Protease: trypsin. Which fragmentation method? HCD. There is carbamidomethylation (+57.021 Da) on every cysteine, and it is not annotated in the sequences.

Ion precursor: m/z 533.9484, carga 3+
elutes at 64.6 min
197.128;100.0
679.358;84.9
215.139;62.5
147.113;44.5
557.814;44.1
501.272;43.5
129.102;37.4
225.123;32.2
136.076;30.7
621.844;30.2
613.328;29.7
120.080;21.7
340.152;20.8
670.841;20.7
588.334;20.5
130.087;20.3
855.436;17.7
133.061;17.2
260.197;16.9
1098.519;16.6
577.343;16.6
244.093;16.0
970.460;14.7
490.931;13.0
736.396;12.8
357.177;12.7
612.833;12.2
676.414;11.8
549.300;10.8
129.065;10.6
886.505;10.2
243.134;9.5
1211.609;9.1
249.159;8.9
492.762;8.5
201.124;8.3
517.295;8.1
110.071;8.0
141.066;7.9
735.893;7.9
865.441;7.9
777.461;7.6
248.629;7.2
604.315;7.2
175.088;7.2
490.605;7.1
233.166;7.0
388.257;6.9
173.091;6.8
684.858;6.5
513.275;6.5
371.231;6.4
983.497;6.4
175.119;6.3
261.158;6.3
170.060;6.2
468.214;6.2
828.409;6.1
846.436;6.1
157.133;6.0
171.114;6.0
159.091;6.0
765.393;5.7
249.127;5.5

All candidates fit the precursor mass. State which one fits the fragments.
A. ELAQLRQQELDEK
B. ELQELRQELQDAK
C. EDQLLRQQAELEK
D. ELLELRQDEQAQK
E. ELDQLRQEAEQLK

Answer: E
b and y ions matched to peaks: 4 for A, 5 for B, 5 for C, 4 for D and 11 for E.

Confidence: very high, 99%
Labelled peaks: 147.113 = y1 +K; 260.197 = y2 +L; 388.257 = y3 +Q; 517.295 = y4 +E; 588.334 = y5 +A; 501.272 = y8²⁺ +RQE; 557.814 = y9²⁺ +L; 621.844 = y10²⁺ +Q; 679.358 = y11²⁺ +D; 735.893 = y12²⁺ +L; 243.134 = b2 +EL; 129.102 = y1-H2O; 130.087 = y1-NH3; 371.231 = y3-NH3; 828.409 = y7-NH3; 492.762 = y8-NH3²⁺; 549.300 = y9-NH3²⁺; 612.833 = y10-H2O²⁺; 613.328 = y10-NH3²⁺; 670.841 = y11-NH3²⁺; 225.123 = b2-H2O; 340.152 = b3-H2O; 468.214 = b4-H2O; 865.441 = b7-H2O; 215.139 = a2; 244.093 = internal DQ; 357.177 = internal LDQ; 513.275 = internal DQLR; 736.396 = y12²⁺+i